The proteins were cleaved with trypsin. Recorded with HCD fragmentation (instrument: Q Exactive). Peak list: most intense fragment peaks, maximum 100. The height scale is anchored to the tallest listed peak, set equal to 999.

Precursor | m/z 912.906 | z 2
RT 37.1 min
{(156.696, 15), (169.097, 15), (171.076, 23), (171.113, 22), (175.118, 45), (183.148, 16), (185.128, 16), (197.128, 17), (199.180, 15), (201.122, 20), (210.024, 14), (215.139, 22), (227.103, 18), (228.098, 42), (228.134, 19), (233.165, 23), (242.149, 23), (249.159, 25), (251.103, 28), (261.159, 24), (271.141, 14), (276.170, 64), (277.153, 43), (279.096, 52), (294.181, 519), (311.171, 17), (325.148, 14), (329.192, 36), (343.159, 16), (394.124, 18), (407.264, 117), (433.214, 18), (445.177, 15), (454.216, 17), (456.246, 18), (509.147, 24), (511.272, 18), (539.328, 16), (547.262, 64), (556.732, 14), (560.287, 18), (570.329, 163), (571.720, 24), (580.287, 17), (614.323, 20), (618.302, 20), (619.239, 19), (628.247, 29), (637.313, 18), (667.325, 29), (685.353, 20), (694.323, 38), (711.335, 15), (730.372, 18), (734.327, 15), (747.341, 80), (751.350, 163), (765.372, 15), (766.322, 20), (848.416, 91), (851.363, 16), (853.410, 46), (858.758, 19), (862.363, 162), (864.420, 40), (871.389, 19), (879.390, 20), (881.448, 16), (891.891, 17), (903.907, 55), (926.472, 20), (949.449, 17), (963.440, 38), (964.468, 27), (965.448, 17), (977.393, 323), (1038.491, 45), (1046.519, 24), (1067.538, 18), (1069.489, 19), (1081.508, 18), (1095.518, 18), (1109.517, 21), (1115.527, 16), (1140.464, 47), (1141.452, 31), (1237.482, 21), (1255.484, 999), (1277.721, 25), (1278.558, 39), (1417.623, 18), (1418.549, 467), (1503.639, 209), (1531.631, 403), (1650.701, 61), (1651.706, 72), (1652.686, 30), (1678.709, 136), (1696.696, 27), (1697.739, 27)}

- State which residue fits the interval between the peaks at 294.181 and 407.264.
  The gap equals 113.083 and corresponds to leucine or isoleucine (L/I), which has a residue mass of 113.084.

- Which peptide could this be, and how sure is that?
  (+42.01)-AGGYRAEDDYDYLFK (high, 99%)

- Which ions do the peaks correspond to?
  294.181  y2 +FK
407.264  y3 +L
570.329  y4 +Y
685.353  y5 +D
848.416  y6 +Y
963.440  y7 +D
1278.558  y10 +AED
171.076  b2 +(+42.01)-AG
228.098  b3 +G
547.262  b5 +YR
618.302  b6 +A
747.341  b7 +E
862.363  b8 +D
977.393  b9 +D
1140.464  b10 +Y
1255.484  b11 +D
628.247  b11²⁺
1418.549  b12 +Y
1531.631  b13 +L
766.322  b13²⁺
1678.709  b14 +F
276.170  y2-H2O
277.153  y2-NH3
1417.623  y11-NH3
1237.482  b11-H2O
619.239  b11-H2O²⁺
1503.639  a13
1650.701  a14
903.907  prec-H2O²⁺
233.165  internal LF-CO
251.103  internal DY-CO
261.159  internal LF
279.096  internal DY
394.124  internal DDY
509.147  internal DDYD
1651.706  a14 13C

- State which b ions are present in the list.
  b2, b3, b5, b6, b7, b8, b9, b10, b11, b12, b13 and b14.

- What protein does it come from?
  Ras-related protein Rab11B (RAB11B, Q40521, Nicotiana tabacum), residues 2 to 16 (shared; other genes: 1).